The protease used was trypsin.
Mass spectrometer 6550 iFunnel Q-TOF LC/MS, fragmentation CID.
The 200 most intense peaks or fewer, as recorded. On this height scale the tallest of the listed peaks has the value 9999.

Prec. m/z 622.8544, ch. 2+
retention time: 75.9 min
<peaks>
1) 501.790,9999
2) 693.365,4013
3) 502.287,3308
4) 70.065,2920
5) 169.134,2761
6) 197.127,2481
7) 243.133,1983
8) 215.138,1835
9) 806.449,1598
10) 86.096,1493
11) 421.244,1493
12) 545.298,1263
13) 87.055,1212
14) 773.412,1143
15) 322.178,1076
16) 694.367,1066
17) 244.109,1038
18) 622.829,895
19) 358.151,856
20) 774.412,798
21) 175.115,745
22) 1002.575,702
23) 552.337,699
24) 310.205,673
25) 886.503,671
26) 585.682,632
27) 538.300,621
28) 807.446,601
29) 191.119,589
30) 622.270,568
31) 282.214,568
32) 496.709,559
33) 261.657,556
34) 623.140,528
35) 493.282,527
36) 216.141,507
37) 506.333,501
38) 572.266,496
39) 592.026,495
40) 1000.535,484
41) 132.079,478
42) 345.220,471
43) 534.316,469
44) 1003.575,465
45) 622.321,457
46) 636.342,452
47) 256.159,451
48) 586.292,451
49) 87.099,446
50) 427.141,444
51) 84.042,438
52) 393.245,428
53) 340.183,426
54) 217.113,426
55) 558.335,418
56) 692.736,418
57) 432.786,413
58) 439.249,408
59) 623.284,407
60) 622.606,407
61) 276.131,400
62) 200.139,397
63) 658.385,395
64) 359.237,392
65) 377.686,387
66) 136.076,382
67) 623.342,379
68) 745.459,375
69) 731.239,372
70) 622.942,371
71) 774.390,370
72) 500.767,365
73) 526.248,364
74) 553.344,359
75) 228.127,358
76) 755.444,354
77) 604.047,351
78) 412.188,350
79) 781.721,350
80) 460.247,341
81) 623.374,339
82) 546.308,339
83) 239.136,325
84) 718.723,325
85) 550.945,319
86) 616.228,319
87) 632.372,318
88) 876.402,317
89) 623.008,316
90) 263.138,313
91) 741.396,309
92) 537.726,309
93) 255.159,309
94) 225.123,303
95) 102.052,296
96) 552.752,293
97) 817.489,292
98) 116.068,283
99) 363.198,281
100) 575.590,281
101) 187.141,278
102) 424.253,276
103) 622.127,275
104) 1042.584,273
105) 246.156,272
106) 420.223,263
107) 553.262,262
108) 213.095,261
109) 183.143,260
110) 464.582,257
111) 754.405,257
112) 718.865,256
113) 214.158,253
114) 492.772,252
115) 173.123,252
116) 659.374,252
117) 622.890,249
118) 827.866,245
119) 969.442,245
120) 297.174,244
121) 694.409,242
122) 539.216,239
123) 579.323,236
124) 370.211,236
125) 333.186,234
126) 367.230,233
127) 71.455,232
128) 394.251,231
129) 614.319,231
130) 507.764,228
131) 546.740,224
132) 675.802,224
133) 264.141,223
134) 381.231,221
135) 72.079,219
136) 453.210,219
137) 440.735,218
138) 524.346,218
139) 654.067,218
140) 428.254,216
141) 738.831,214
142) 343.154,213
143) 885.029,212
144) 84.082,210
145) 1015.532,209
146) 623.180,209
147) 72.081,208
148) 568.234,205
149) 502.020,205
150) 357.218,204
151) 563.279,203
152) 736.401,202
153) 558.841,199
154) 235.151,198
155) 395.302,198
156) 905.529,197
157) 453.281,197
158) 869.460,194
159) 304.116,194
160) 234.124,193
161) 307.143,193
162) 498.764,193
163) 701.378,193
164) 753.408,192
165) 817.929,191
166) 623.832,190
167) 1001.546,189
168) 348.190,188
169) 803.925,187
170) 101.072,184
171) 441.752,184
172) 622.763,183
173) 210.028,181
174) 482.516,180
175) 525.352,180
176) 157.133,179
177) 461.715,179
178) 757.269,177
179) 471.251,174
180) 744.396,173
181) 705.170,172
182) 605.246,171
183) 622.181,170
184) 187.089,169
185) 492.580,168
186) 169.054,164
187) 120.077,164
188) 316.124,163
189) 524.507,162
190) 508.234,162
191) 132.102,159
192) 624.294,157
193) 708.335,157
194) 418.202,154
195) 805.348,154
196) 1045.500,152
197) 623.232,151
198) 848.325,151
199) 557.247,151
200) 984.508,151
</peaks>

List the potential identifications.
1. ELPVIGGSGLFR	99%

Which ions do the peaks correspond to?
y1 175.115
y5 579.323
y6 636.342
y7 693.365
y8 806.449
y9 905.529
y10 1002.575
y10++ 501.790
y11++ 558.335
b2 243.133
b3 340.183
b4 439.249
b5 552.337
b8 753.408
y10-NH3++ 493.282
b2-H2O 225.123
b3-H2O 322.178
b4-H2O 421.244
a2 215.138
internal-PV-CO 169.134
internal-PV 197.127
internal-PVIG 367.230
internal-PVIGG 424.253
P immonium 70.065
V immonium 72.081
L/I immonium 86.096
F immonium 120.077
a2 isotope 216.141
y10++ isotope 502.287
b5 isotope 553.344
y11++ isotope 558.841
y7 isotope 694.367
y8 isotope 807.446
y10 isotope 1003.575

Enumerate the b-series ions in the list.
b2, b3, b4, b5 and b8.

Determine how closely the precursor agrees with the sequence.
From the calculated m/z, 622.8535, an error of +1.4 ppm follows.

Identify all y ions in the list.
y1, y5, y6, y7, y8, y9, y10 and y11.

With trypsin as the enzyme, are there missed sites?
No site was missed.